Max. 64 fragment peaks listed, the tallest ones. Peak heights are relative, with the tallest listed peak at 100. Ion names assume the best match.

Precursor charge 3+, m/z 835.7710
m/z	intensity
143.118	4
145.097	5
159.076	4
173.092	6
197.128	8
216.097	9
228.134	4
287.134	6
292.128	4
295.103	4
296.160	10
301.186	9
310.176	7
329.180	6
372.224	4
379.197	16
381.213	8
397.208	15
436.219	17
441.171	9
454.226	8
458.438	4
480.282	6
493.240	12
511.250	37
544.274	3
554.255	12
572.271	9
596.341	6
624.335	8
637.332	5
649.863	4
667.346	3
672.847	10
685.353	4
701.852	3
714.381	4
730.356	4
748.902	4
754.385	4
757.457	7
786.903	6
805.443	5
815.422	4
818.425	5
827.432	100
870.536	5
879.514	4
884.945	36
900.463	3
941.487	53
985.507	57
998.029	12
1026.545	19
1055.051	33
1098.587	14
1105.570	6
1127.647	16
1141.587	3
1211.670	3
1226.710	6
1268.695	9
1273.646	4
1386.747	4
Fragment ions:
m/z 145.097: int AT-CO
m/z 159.076: int TG
m/z 173.092: int AT
m/z 197.128: a2
m/z 216.097: int TGG
m/z 228.134: int GGI
m/z 287.134: int ATGG
m/z 296.160: b3
m/z 310.176: y2
m/z 329.180: int TGGI
m/z 379.197: b4-H2O
m/z 381.213: y3
m/z 397.208: b4
m/z 436.219: b5-H2O
m/z 454.226: b5
m/z 480.282: y4
m/z 493.240: b6-H2O
m/z 511.250: b6
m/z 596.341: a7
m/z 624.335: b7
m/z 649.863: y11++
m/z 714.381: y12++
m/z 805.443: y7
m/z 818.425: y14-H2O++
m/z 827.432: y14++
m/z 884.945: y15++
m/z 941.487: y16++
m/z 998.029: y17++
m/z 1026.545: y18++
m/z 1055.051: y19++
m/z 1105.570: y20++
ID: [-17.0265]-QIATGGIIDPEESHRLPVEVAYK
ID confidence: confident
PTMs: cyclisation to pyroglutamate on the N-terminus | Formula: C112H177N29O36 | Monoisotopic mass: 2504.2911 Da | Cleavages seen: 13 of 22 | Observed mass: 2504.291 Da | Residues whose order the peaks leave open: Q1-A3, P10-E11, S13-L16, P17-E19, Y22-K23

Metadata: The analysed material came from Homo sapiens. Precursor fragmentation: HCD.